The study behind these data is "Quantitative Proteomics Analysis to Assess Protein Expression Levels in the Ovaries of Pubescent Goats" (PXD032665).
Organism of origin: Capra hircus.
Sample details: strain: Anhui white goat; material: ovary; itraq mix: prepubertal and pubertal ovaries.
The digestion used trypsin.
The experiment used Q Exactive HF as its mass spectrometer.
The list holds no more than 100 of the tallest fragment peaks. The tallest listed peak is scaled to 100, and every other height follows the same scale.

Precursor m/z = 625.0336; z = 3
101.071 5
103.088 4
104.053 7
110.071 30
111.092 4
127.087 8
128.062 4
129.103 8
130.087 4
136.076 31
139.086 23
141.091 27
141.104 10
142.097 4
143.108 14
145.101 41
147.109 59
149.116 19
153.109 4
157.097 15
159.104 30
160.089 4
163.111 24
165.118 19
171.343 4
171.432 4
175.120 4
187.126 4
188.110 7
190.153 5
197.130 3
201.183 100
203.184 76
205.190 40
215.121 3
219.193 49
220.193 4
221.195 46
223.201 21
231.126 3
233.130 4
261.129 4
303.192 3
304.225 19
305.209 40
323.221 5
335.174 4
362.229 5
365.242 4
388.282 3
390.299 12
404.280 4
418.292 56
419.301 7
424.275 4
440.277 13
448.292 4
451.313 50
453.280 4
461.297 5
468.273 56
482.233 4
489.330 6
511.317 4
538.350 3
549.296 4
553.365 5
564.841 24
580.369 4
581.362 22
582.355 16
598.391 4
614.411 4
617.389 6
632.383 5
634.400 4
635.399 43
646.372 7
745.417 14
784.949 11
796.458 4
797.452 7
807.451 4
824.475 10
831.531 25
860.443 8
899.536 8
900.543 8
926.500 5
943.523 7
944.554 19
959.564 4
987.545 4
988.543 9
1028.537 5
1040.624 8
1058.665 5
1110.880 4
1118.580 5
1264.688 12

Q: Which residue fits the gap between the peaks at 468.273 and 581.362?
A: With a residue mass of 113.084, leucine or isoleucine (L/I) matches the gap of 113.089.

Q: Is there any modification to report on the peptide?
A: Yes, modified as follows: an iTRAQ 8-plex tag on the N-terminus, an iTRAQ 8-plex tag on K3 and an iTRAQ 8-plex tag on K7.

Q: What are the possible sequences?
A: (itraq8)-YIK(itraq8)DYMK(itraq8) - high

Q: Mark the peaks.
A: 104.053 imm. M; 136.076 imm. Y; 305.209 tag ion; 440.277 a1; 451.313 y1; 468.273 b1; 553.365 a2; 564.841 b4 2+; 581.362 b2; 582.355 y2; 646.372 b5 2+; 745.417 y3; 860.443 y4